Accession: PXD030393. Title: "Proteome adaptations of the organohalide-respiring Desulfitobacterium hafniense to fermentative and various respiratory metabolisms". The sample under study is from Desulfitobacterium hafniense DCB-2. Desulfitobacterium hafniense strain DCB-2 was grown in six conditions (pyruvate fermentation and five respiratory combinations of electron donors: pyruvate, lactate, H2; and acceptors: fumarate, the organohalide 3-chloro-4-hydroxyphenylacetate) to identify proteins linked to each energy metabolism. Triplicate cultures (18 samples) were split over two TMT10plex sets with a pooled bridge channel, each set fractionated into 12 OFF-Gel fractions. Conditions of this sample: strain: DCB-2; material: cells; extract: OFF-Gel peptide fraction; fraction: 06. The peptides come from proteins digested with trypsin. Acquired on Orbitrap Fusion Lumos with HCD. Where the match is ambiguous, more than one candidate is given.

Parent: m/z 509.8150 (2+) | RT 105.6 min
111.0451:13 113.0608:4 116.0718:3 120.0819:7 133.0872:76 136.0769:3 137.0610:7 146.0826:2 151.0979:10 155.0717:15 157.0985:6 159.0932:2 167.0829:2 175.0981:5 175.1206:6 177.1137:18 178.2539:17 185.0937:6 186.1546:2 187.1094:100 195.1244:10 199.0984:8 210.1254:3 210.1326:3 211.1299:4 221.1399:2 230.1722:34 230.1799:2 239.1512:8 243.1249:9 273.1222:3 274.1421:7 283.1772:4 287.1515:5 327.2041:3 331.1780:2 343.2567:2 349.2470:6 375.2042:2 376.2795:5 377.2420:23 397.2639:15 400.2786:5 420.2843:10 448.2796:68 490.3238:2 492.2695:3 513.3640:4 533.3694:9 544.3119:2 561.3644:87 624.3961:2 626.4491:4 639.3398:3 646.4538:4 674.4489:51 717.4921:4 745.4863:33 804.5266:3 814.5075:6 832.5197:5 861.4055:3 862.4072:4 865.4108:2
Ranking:
* [TMT6plex]-FAIIASPA - secure
Mods: a TMT 6/10/11-plex tag on the N-terminus | Elemental formula: C46[13C]4H80N9[15N]O12 | Calculated mass: 1017.6062 Da | Mass error: +9.1 ppm | Intensity explained: 61% | Bonds covered: 6 of 7 | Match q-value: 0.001 | Protein: NMT1/THI5 like domain protein (Dhaf_2659, B8FW73) | Cleavage: one end was not made by the enzyme
Fragment annotation: 120.0819 -> imm. F, 157.0985 -> int SP-CO, 167.0829 -> int SP-H2O, 185.0937 -> int SP, 187.1094 -> y2, 230.1722 -> cleaved tag, 274.1421 -> y3, 349.2470 -> a1, 377.2420 -> b1, 420.2843 -> a2, 448.2796 -> b2, 533.3694 -> a3, 561.3644 -> b3, 646.4538 -> a4, 674.4489 -> b4, 717.4921 -> a5, 745.4863 -> b5, 804.5266 -> a6, 814.5075 -> b6-H2O, 832.5197 -> b6